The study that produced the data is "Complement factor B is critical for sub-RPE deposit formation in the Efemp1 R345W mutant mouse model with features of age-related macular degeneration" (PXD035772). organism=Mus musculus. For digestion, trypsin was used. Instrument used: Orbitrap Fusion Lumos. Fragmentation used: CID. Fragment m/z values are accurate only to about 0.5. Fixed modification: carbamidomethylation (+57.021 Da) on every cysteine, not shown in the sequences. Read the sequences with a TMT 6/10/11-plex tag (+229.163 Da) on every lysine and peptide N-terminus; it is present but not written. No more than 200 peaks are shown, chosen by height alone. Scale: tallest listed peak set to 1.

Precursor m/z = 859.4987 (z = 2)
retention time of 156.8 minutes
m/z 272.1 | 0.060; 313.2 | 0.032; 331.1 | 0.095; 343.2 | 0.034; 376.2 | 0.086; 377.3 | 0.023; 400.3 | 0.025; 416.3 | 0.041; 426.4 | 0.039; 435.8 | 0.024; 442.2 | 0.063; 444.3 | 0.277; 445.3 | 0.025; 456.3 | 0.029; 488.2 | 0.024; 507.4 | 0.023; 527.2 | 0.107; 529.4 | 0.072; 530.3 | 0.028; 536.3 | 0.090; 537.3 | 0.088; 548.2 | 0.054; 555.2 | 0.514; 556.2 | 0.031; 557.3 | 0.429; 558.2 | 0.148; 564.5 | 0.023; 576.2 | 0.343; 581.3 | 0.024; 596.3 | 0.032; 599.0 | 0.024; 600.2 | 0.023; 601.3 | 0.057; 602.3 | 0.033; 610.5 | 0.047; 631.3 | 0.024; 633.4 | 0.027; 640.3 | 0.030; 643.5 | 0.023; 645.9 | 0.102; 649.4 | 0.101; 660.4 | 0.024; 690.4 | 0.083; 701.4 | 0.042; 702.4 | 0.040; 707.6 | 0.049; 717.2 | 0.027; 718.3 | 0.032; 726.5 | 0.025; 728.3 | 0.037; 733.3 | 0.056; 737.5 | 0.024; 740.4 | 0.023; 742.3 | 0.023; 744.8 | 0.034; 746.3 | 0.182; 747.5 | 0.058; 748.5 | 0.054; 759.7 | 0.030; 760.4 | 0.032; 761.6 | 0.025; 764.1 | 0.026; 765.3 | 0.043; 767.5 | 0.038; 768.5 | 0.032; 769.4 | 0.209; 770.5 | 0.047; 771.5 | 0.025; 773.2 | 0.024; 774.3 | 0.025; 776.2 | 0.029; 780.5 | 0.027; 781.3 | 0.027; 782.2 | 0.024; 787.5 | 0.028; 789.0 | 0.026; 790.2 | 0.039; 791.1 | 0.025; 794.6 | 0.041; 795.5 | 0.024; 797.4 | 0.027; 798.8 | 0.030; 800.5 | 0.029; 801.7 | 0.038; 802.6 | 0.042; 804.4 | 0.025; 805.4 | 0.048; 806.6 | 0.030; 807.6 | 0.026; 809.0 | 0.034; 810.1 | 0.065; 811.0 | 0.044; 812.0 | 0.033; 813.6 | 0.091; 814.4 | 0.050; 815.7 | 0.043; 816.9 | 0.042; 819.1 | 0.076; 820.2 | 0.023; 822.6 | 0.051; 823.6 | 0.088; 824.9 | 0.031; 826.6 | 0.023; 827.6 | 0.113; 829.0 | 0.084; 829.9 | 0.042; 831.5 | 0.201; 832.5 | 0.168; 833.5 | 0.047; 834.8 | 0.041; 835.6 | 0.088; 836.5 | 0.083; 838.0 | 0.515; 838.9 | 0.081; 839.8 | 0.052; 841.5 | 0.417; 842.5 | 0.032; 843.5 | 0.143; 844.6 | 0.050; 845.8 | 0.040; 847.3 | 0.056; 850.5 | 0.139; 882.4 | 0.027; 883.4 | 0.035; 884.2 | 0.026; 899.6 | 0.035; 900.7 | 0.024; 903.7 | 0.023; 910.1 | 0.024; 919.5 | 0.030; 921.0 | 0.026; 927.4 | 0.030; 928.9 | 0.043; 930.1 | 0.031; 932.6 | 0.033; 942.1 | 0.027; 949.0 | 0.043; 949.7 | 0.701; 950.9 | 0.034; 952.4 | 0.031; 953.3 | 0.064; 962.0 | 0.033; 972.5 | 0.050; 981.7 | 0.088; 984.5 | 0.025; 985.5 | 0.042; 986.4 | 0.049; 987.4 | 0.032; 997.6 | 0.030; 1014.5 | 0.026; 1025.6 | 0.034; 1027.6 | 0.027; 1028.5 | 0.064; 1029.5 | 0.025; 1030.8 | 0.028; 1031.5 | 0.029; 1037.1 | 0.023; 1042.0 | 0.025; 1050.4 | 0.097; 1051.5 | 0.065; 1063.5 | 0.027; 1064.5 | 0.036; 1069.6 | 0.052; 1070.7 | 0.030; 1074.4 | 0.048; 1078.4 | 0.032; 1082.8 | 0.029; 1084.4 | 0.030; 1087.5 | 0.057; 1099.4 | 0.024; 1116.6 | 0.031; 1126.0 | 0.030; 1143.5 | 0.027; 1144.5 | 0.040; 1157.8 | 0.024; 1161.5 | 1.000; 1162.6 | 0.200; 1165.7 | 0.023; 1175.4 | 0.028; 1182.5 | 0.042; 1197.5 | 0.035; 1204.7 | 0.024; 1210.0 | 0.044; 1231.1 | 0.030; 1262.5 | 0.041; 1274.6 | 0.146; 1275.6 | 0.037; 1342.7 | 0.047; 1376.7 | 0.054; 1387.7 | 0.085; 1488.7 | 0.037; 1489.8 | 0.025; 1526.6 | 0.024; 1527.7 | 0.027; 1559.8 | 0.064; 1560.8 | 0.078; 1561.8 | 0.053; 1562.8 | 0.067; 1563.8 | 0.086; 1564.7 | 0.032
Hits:
1. TLLPDNSVLCK: near certain
Calculated mass: 1716.9850 Da
Precursor error: -1.2 ppm
Matched intensity: 33%
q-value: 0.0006
Species: Mus musculus
Measured neutral mass: 1716.983 Da
Annotated peaks:
331.1: b1
376.2: y1
377.3: y1 13C
416.3: a2
444.3: b2
445.3: b2 13C
529.4: a3
536.3: y2
557.3: b3
558.2: b3 13C
631.3: y3-H2O
649.4: y3
748.5: y4
769.4: b5
770.5: b5 13C
835.6: y5
850.5: p-H2O(2+)
949.7: y6
950.9: y6 13C
1064.5: y7
1069.6: b8
1070.7: b8 13C
1143.5: y8-H2O
1161.5: y8
1162.6: y8 13C
1274.6: y9
1275.6: y9 13C
1342.7: b10
1387.7: y10